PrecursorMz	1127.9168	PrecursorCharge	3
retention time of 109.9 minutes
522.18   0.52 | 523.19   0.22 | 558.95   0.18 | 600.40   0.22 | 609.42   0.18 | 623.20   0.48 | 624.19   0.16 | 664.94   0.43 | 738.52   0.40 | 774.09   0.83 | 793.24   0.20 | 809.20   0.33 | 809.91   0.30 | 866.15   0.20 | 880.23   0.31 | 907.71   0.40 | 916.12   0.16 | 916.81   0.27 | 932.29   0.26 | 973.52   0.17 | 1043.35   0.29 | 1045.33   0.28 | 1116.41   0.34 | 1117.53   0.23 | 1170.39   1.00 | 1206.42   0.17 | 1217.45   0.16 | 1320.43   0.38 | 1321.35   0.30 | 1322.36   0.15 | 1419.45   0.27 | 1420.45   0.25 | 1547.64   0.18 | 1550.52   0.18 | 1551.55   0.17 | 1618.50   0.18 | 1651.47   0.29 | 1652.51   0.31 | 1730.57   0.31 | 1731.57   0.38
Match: (+229.16)-NQAFLELATEEAAITMVNYYSAVTPHLR, 0.99
From protein: Polypyrimidine tract-binding protein 2 (Ptbp2, Q91Z31)
Location: 95-122
Precursor neutral mass: 3380.729 Da
Labelled peaks:
* 1170.39 = b19(2+)
* 522.18 = y4
* 623.20 = y5
* 1731.57 = b14+i
* 1320.43 = y11
* 1116.41 = b8
* 809.20 = b13(2+)
* 880.23 = y8
* 1652.51 = y14+i
* 1730.57 = b14
* 1321.35 = y11+i
* 1651.47 = y14
* 1043.35 = y9
* 1045.33 = b7
* 1419.45 = y12
* 916.81 = b15(2+)
* 932.29 = b6
* 1420.45 = y12+i
* 1117.53 = b8+i
* 523.19 = y4+i
* 793.24 = y7
* 866.15 = b14(2+)
* 1547.64 = b26(2+)
* 1550.52 = y13
* 1551.55 = y13+i
* 1206.42 = y10
* 624.19 = y5+i
* 1217.45 = b9

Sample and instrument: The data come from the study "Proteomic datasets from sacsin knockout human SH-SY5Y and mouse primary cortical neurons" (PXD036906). Organism: Mus musculus. The enzyme used for digestion was trypsin. The fragmentation method was CID. The fragment scans are low resolution (about ±0.5 m/z).